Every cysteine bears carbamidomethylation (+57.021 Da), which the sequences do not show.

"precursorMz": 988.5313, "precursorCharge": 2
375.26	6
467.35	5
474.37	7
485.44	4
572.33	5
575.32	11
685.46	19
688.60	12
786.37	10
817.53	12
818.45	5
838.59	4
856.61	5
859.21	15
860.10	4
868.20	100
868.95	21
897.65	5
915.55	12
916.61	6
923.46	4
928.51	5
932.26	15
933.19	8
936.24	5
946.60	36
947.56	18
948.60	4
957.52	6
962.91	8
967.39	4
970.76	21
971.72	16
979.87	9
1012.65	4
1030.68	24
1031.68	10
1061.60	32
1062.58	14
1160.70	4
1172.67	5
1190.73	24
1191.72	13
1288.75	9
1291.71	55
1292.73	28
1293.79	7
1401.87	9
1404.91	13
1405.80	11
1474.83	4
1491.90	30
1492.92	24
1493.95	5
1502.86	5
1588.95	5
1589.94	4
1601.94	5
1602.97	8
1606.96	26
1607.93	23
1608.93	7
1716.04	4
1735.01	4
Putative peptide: LKKDSLTEDEELTVLSR
ID confidence: 99%
Chemical formula: C84H146N22O32; Theoretical neutral mass: 1975.0474 Da; Bond coverage: 14 of 16; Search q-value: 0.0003; Organism: Bacillus subtilis; Observed mass: 1975.048 Da; Order not shown by the fragments: L15-R17
Peak assignments:
ion	m/z
y3	375.26
b4-H2O	467.35
y4	474.37
b4	485.44
b5	572.33
y5	575.32
b6	685.46
y6	688.60
b7	786.37
y7	817.53
y7 iso1	818.45
y15-H2O++	859.21
y15++	868.20
b8-H2O	897.65
b8	915.55
b8 iso1	916.61
y8-H2O	928.51
y16++	932.26
y8	946.60
y8 iso1	947.56
precursor-H2O++	979.87
b9-H2O	1012.65
b9	1030.68
b9 iso1	1031.68
y9	1061.60
y9 iso1	1062.58
y10-H2O	1172.67
y10	1190.73
y10 iso1	1191.72
b11	1288.75
y11	1291.71
y11 iso1	1292.73
b12	1401.87
y12	1404.91
y12 iso1	1405.80
y13	1491.90
y13 iso1	1492.92
b13	1502.86
y14-H2O	1588.95
b14	1601.94
y14	1606.96
y14 iso1	1607.93
y15	1735.01

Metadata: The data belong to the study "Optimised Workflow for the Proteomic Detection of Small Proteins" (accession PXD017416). The sample was obtained from Bacillus subtilis subsp. subtilis str. 168. Conditions of this sample: strain: 168 trp+; material: cells (intracellular proteins); extract: Arg-C digest; method: LTQ Orbitrap Elite, CID. Ion dissociation was performed by CID. Fragment masses are of low resolution, good to about 0.5 m/z.